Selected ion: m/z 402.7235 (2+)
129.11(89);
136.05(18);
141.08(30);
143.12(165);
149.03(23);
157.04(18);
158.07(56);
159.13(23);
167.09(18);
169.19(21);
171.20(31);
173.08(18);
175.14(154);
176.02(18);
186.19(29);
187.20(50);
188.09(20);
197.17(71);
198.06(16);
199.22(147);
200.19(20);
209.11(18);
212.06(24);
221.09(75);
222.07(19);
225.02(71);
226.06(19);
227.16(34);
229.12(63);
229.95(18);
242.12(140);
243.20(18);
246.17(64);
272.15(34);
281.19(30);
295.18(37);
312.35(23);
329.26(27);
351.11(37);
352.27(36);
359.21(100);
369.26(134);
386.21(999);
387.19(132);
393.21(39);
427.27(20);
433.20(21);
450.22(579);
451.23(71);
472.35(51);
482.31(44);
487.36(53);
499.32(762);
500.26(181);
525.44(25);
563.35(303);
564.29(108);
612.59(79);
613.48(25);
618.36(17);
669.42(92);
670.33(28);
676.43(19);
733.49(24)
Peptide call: AGLIGM[Oxidation]AR
Estimated probability: 99%
Mods: oxidation on M6; Elemental formula: C33H61N11O10S; Theoretical neutral mass: 803.4324 Da; Protein match: 3-oxoacyl-[acyl-carrier-protein] reductase MabA (mabA, P71534); Protein's organism: Mycolicibacterium smegmatis; Observed mass: 803.432 Da
Fragment ions:
129.11  b2
158.07  y1-NH3
175.14  y1
229.12  y2-NH3
242.12  b3
246.17  y2
393.21  y3
433.20  y4-NH3
450.22  y4
451.23  y4 M+1
563.35  y5
564.29  y5 M+1
733.49  y7

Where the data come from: The biological material was derived from Mycolicibacterium smegmatis. Conditions of this sample: material: whole cells; medium: Middlebrook 7H9; time: mid-exponential phase (OD600 0.8); genotype: wild type. Enzyme: trypsin. Mass spectrometer: Orbitrap Fusion. Fragments were measured at unit resolution, so match them within 0.5 m/z.